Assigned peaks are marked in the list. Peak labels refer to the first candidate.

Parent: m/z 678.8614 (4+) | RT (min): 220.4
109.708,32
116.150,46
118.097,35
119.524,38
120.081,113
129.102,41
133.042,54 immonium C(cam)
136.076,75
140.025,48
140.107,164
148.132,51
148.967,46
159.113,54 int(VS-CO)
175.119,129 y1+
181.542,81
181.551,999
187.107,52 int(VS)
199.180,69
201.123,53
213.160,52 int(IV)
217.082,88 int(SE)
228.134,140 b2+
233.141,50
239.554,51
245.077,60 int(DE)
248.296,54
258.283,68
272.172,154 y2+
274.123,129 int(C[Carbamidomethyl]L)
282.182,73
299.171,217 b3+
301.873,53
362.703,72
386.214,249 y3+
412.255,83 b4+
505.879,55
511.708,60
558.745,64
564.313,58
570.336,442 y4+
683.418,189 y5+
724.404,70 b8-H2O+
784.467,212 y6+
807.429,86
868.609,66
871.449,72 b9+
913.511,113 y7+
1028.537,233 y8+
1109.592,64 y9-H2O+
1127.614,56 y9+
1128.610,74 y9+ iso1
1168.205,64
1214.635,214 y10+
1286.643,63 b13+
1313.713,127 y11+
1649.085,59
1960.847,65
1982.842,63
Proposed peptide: INALTAASEAAC[Carbamidomethyl]LIVSVDETIK[Propionyl]NPR
Confidence: 90%
Modifications: carbamidomethylation on C12 and propionylation on K22 | Error: +0.0 ppm | Share of listed intensity explained: 53% | Bond coverage: 16 of 24 | Protein: T-complex protein 1 subunit eta (CCT7, Q99832) | Residues: 500-524 | Species: Homo sapiens | Measured neutral mass: 2711.416 Da | Order taken from the database: I1-N2, T5-E9, A10-L13

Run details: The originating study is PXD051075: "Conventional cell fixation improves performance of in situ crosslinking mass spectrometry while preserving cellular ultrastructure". Organisms in this study: Escherichia coli and Homo sapiens. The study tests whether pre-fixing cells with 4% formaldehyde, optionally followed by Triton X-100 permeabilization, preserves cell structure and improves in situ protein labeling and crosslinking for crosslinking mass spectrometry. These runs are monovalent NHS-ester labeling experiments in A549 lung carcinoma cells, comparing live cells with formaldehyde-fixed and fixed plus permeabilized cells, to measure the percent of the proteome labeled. The sample: strain: A549; material: cells; treatment: 4% formaldehyde fixation; dose: 1 mM labeling reagent; time: 30 min labeling; medium: Ham's F-12K with 10% FBS. Proteins were proteolysed with trypsin. How were the spectra acquired? On Orbitrap Eclipse, using HCD.